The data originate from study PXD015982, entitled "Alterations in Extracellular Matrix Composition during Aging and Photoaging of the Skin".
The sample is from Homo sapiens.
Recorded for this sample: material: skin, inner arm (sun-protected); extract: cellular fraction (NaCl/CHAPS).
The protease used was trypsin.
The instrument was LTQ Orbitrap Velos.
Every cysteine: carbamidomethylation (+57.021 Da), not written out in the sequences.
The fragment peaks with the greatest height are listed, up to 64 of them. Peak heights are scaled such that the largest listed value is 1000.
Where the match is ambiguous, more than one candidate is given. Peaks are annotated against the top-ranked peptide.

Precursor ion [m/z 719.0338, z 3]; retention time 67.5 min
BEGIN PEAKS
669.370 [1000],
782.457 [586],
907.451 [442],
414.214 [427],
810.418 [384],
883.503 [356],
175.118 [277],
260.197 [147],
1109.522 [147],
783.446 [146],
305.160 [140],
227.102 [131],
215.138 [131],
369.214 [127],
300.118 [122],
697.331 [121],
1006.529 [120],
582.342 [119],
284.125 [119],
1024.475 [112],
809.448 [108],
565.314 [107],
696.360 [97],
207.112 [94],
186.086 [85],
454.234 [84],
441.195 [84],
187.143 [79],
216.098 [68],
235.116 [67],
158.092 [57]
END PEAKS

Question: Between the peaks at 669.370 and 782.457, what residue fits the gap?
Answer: Between the peaks lies a gap of 113.087, matching leucine or isoleucine (L/I), for which the residue mass is 113.084.

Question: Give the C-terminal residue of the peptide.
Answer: R = arginine.

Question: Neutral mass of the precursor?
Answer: The value is 2154.080 Da, the product of (m/z − 1.00728) and 3.

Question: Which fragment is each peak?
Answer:
175.12: y1+ +R
582.34: y4+ +FLF
669.37: y5+ +S
782.46: y6+ +I
883.50: y7+ +T
414.21: b3+ +YLH
697.33: b6+ +PEG
810.42: b7+ +L
907.45: b8+ +P
454.23: b8++
1109.52: b10+ +SD
158.09: y1-NH3+
305.16: y2-NH3+
565.31: y4-NH3+
187.14: int TI-CO
215.14: int TI
227.10: int PE
284.13: int PEG
300.12: int PSD

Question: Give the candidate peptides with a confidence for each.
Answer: YLHPEGLPSDYTISFLFR
Confidence in the match: 0.99

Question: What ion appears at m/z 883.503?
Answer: At m/z 883.503 the ion is y7+, which denotes the last 7 residues (TISFLFR), charge 1+.